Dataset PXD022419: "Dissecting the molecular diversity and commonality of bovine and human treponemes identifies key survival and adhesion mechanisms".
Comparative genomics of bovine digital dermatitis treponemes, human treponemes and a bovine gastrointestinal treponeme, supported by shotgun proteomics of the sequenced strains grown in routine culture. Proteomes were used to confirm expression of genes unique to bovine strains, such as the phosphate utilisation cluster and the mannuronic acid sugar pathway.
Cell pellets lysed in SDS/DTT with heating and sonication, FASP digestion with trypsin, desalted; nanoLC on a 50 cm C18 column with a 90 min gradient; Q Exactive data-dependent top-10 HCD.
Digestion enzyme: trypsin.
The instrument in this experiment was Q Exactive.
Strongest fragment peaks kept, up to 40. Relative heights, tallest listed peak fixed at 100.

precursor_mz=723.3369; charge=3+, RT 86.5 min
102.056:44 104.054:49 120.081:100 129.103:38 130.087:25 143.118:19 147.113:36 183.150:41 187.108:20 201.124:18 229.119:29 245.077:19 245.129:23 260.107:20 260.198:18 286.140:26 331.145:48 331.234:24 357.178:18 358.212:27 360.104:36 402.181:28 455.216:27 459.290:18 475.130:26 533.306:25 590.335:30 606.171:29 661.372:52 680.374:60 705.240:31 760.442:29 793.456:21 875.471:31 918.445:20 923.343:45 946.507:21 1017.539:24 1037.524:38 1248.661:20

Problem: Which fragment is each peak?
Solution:
102.056	Imm-E
104.054	Imm-M
120.081	Imm-F
129.103	y1-H2O
130.087	y1-NH3
147.113	y1
201.124	int. VE-CO
229.119	int. VE
245.077	int. DE
260.107	int. MQ
260.198	y2
286.140	int. ADV
331.145	int. AMQ
331.234	y3
357.178	int. AADV
360.104	int. DDE
402.181	int. AMQA
459.290	y4
475.130	int. DDED
590.335	y5
606.171	b5
661.372	y6
705.240	b6
760.442	y7
875.471	y8
923.343	b8
946.507	y9
1017.539	y10

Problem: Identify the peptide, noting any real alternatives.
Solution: MDDEDVFAVEAADVAMQAIK
Probability: 99%

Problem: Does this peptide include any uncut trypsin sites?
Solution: No missed cleavages.

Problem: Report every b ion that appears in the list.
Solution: b5, b6 and b8.

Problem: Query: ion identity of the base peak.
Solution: What appears at m/z 120.081 is Imm-F, namely the immonium ion of phenylalanine.

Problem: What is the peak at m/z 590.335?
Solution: The identity of the m/z 590.335 peak is y5: the last 5 residues (MQAIK), charge 1+.